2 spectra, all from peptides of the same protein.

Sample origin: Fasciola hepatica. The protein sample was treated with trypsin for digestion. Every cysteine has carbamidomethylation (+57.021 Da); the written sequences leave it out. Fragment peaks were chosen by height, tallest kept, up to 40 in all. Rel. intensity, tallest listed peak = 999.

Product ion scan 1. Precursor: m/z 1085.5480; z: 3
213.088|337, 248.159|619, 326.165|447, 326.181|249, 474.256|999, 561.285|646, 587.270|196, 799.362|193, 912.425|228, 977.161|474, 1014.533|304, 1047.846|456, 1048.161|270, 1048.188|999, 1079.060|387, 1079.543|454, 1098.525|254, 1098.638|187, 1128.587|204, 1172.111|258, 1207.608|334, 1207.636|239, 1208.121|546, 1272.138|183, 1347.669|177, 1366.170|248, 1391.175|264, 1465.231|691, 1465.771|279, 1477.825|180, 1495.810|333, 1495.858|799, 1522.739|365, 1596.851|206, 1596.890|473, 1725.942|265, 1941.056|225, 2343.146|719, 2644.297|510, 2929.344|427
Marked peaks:
mz,ion
213.088,int(PD)
248.159,y2
326.165,b3
474.256,y4
561.285,y5
912.425,b9
977.161,y29^3+
1014.533,y20^2+
1047.846,y31^3+
1048.188,y31^3+ iso1
1079.060,y21^2+
1079.543,precursor-H2O^3+
1098.525,b11
1098.638,y10
1128.587,y22^2+
1172.111,y23^2+
1207.636,y24^2+
1272.138,y25^2+
1347.669,b27^2+
1366.170,y27^2+
1391.175,b28^2+
1465.231,y29^2+
1477.825,y14-H2O
1495.858,y14
1522.739,y30^2+
1596.890,y15
1725.942,y16
1941.056,y19
2644.297,y26
Likeliest peptide: IPDPTSTEASVESGSAETPGSRPLLTISPETK
ID confidence: confident

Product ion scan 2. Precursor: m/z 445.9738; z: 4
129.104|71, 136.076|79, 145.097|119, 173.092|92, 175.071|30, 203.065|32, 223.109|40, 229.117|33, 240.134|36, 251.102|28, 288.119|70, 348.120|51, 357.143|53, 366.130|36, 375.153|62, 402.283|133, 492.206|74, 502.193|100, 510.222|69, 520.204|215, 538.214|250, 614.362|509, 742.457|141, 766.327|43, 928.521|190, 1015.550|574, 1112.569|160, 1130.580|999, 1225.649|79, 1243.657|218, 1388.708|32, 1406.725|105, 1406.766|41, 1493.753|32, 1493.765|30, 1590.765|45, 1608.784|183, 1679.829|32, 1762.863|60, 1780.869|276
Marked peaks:
mz,ion
136.076,imm Y
145.097,a2
173.092,b2
175.071,int(DS-CO)
203.065,int(DS)
223.109,int(SY-CO)
229.117,int(LD)
251.102,int(SY)
288.119,b3
348.120,int(DSY-H2O)
357.143,b4-H2O
366.130,int(DSY)
375.153,b4
402.283,y3
510.222,a5
520.204,b5-H2O
538.214,b5
614.362,y5
742.457,y6
766.327,b7
928.521,y8
1015.550,y9
1112.569,y10-H2O
1130.580,y10
1225.649,y11-H2O
1243.657,y11
1388.708,y12-H2O
1406.725,y12
1493.765,y13
1590.765,y14-H2O
1608.784,y14
1679.829,y15
1780.869,precursor
Likeliest peptide: TADSYLDSGEKPDKVR
ID confidence: confident

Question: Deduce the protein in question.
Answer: Sodium-coupled neutral amino acid transporter 9 (D915_001928, A0A4E0RKW8).

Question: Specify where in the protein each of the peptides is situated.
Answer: TADSYLDSGEKPDKVR (54-69), IPDPTSTEASVESGSAETPGSRPLLTISPETK (597-628).

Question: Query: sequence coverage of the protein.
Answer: A total of 48 of 670 residues (7%).